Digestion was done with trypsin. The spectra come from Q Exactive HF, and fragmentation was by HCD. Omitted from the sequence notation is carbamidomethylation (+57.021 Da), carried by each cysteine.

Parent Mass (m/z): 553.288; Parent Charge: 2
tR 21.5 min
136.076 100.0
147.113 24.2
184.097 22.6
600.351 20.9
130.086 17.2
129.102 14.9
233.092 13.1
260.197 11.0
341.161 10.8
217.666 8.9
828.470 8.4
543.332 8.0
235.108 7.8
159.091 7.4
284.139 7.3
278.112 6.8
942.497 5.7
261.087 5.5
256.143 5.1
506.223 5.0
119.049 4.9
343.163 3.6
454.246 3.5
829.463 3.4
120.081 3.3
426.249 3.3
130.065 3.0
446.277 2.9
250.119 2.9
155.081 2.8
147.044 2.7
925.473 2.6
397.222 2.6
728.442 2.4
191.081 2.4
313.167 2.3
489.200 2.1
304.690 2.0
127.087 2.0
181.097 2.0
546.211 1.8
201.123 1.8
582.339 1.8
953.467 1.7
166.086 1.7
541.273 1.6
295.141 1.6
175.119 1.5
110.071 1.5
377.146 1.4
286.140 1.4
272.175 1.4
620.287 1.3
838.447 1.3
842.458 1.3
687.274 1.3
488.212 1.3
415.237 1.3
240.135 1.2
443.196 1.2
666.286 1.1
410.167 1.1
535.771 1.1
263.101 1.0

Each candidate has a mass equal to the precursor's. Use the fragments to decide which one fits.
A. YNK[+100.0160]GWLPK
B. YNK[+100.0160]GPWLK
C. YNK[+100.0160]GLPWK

B
Number of matched b and y ions: 7 for A, 9 for B and 7 for C.

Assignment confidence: almost certain
Annotation: internal-GP-CO = 127.087 | y1-H2O = 129.102 | y1-NH3 = 130.086 | immonium Y = 136.076 | y1 = 147.113 | internal-GP = 155.081 | immonium W = 159.091 | a2 = 250.119 | internal-PW-CO = 256.143 | y2 = 260.197 | b2-NH3 = 261.087 | b2 = 278.112 | internal-PW = 284.139 | internal-K[+100.0160]G = 286.140 | internal-GPW = 341.161 | internal-NK[+100.0160] = 343.163 | internal-PWL = 397.222 | y3 = 446.277 | internal-GPWL = 454.246 | b3-H2O = 488.212 | b3-NH3 = 489.200 | b3 = 506.223 | y4 = 543.332 | b4-NH3 = 546.211 | y5 = 600.351 | y6 = 828.470 | y7-NH3 = 925.473 | y7 = 942.497